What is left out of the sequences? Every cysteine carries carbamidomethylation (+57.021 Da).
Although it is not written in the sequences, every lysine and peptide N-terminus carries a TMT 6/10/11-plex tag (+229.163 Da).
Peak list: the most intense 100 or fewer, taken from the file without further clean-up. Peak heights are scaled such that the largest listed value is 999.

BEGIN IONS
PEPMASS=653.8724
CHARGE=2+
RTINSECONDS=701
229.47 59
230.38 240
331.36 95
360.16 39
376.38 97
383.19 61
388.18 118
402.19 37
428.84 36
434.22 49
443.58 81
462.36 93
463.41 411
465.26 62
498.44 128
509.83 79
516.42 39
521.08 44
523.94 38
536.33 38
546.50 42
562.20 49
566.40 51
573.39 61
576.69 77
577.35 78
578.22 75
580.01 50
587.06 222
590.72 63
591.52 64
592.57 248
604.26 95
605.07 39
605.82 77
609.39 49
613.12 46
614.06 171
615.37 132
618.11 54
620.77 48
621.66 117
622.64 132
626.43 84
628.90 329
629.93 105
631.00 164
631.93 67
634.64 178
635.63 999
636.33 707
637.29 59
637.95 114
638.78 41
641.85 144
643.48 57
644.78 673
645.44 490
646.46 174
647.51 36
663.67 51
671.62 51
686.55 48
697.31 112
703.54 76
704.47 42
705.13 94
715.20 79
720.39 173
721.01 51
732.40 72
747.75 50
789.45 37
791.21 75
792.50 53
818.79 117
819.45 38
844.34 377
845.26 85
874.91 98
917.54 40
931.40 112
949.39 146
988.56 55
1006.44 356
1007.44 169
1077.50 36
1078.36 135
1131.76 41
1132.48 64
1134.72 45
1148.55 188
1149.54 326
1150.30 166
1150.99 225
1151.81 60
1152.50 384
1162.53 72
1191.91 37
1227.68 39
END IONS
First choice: ASQAQESK
Confidence: 99%
Not ruled out: none
Modified residues: only the fixed ones | Formula: C49[13C]8H97N13[15N]2O19 | Precursor error: +0.6 ppm | Explained intensity: 24% | Bonds covered: 7 of 7 | Protein: Kinesin-like protein KIF26B (Kif26b, Q7TNC6) | Location: 1421-1428 | Order not shown by the fragments: none
Explained peaks: [(644.78, "prec-H2O++"), (463.41, "y2"), (844.34, "b6"), (1006.44, "y7"), (720.39, "y4"), (1007.44, "y7 13C"), (498.44, "b3-H2O"), (388.18, "b2"), (931.40, "b7"), (697.31, "b5-H2O"), (376.38, "y1"), (845.26, "b6 13C"), (715.20, "b5"), (988.56, "y7-H2O"), (360.16, "a2"), (516.42, "b3")]

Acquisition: The study's record names Homo sapiens and Mus musculus. Conditions of this sample: material: hippocampus; tmt channels: Ubqln2 knockout and wild type littermates mixed; method: TMT10-plex SPS-MS3, Orbitrap Fusion; fraction: 11. Digestion: trypsin. Frag. method: CID. Fragment masses are of low resolution, good to about 0.5 m/z.